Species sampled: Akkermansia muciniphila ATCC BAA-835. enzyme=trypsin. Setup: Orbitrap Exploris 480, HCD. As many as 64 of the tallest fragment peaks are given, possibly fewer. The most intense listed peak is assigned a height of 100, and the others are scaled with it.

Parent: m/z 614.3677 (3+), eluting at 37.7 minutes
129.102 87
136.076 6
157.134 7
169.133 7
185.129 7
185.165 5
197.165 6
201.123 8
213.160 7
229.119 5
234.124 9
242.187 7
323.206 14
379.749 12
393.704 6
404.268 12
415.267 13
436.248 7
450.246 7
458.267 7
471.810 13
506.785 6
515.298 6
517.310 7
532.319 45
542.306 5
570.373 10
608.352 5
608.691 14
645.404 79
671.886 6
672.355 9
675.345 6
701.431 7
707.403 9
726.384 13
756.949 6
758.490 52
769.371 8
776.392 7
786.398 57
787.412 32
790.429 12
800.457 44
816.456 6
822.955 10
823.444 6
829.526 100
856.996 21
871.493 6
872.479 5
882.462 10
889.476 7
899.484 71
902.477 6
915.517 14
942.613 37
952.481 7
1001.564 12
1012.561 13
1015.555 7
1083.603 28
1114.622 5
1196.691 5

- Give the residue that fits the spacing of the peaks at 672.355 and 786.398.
  The interval measures 114.043 and matches asparagine (N), residue mass 114.043.

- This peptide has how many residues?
  Peptide length = 16 residues.

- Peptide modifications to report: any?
  No modification to report.

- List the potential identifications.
  KLSVEDNLLAILQTRK 99%

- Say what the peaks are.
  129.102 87 y1-18
136.076 6 ?
157.134 7 LA-28 internal
169.133 7 ?
185.129 7 LA internal
185.165 5 ?
197.165 6 ?
201.123 8 LS internal
213.160 7 ?
229.119 5 VE internal
234.124 9 ?
242.187 7 b2
323.206 14 y5^2+
379.749 12 y6^2+
393.704 6 b7^2+
404.268 12 y3
415.267 13 y7^2+
436.248 7 ?
450.246 7 b8^2+
458.267 7 ?
471.810 13 y8^2+
506.785 6 b9^2+
515.298 6 y4-17
517.310 7 ?
532.319 45 y4
542.306 5 b10^2+
570.373 10 ?
608.352 5 ?
608.691 14 parent-17^3+
645.404 79 y5
671.886 6 ?
672.355 9 b6
675.345 6 ?
701.431 7 ?
707.403 9 y12^2+
726.384 13 ?
756.949 6 y13^2+
758.490 52 y6
769.371 8 b7-17
776.392 7 ?
786.398 57 b7
787.412 32 ?
790.429 12 ?
800.457 44 y14^2+
816.456 6 ?
822.955 10 ?
823.444 6 ?
829.526 100 y7
856.996 21 y15^2+
871.493 6 a8
872.479 5 ?
882.462 10 b8-17
889.476 7 ?
899.484 71 b8
902.477 6 ?
915.517 14 ?
942.613 37 y8
952.481 7 ?
1001.564 12 ?
1012.561 13 b9
1015.555 7 ?
1083.603 28 b10
1114.622 5 ?
1196.691 5 b11